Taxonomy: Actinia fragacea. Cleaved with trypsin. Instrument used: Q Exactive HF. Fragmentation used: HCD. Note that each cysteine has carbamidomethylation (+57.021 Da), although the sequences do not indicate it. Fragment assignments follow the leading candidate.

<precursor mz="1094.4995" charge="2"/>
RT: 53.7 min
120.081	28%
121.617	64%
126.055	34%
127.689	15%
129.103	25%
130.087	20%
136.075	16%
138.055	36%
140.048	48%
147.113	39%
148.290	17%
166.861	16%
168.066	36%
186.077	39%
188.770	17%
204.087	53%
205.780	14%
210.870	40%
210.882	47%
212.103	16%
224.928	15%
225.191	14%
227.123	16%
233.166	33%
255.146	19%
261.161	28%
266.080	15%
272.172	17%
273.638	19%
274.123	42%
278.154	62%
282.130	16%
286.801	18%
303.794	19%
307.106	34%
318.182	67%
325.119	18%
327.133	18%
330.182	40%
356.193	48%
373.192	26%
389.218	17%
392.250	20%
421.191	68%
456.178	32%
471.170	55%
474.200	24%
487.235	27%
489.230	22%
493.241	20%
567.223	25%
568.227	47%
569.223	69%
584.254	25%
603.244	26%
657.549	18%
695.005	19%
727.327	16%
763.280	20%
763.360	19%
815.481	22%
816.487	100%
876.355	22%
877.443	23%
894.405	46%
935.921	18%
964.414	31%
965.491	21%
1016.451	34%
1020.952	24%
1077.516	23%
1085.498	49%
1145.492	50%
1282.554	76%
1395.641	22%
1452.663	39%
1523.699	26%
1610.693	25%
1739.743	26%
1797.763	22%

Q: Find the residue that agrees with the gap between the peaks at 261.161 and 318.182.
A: The distance between the peaks is 57.021, which fits the residue mass of glycine (G), 57.021.

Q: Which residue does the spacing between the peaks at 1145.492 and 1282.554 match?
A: Here the gap is 137.062, a match for histidine (H) with its residue mass of 137.059.

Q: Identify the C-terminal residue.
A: K = lysine.

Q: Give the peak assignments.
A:
147.113 y1
278.154 y2
1016.451 y8
1145.492 y9
1282.554 y10
1395.641 y11
1452.663 y12
1523.699 y13
935.921 y16²⁺
964.414 y17²⁺
1020.952 y18²⁺
261.161 b2
318.182 b3
1797.763 b16
129.103 y1-H2O
130.087 y1-NH3
233.166 a2
1085.498 parent-H2O²⁺
120.081 F immonium
136.075 Y immonium

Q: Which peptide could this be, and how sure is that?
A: FLGMESAGIHETCYNSIMK
Estimated confidence: firm, 99%

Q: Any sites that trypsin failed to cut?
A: There are none.

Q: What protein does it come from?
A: Actin, cytoplasmic-like (LOC116301916, A0A6P8IJM9, Actinia tenebrosa), residues 267 to 285.

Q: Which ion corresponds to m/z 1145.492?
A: m/z 1145.492: y9, the last 9 residues (ETCYNSIMK), charge 1+.

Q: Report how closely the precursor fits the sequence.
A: The calculated m/z comes out at 1094.4972, for an error of +2.1 ppm.